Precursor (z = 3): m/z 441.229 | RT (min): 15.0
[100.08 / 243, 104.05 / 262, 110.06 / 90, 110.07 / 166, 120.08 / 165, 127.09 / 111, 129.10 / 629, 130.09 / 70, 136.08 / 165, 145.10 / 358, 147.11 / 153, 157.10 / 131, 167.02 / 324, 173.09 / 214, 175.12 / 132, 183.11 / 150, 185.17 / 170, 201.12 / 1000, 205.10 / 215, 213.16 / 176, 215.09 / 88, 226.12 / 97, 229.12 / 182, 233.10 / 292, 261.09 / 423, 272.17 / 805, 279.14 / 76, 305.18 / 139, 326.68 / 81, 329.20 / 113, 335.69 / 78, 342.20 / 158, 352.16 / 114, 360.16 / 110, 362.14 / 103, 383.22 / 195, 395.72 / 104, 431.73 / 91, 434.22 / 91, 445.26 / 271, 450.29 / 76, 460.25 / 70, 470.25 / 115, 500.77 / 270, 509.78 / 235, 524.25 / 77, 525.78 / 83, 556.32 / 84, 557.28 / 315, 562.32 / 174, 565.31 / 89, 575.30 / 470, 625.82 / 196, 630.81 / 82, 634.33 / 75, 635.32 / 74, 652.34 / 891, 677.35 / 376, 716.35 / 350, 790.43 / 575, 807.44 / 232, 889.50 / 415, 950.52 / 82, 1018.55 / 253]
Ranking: {"ATMEVLDKETGK": 0.99}
Intensity explained: 40%
Backbone bonds with an ion: 10 of 11
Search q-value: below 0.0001
From protein: S-adenosylmethionine synthase (mat, P0CW63)
Location: 92-103
Precursor neutral mass: 1320.665 Da
Peaks accounted for: y(1) +K 147.11, y(3) +TG 305.18, y(4) +E 434.22, y(5) +K 562.32, y(6) +D 677.35, y(7) +L 790.43, y(7)++ 395.72, y(8) +V 889.50, y(8)++ 445.26, y(9) +E 1018.55, y(9)++ 509.78, y(10)++ +M 575.30, y(11)++ +T 625.82, b(2) +AT 173.09, y(1)-H2O 129.10, y(1)-NH3 130.09, y(9)-H2O++ 500.77, a(2) 145.10, int. EVL 342.20, int. MEV 360.16, int. TME 362.14, imm. M 104.05

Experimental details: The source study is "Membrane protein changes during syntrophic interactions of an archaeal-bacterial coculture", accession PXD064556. The study covers Nitratidesulfovibrio vulgaris str. Hildenborough and Methanococcus maripaludis S2. Sample details: material: whole cells; medium: CCMA medium, anaerobic, 37 °C; time: stationary phase. Proteins were proteolysed with trypsin. Acquisition: HCD on Orbitrap Exploris 480.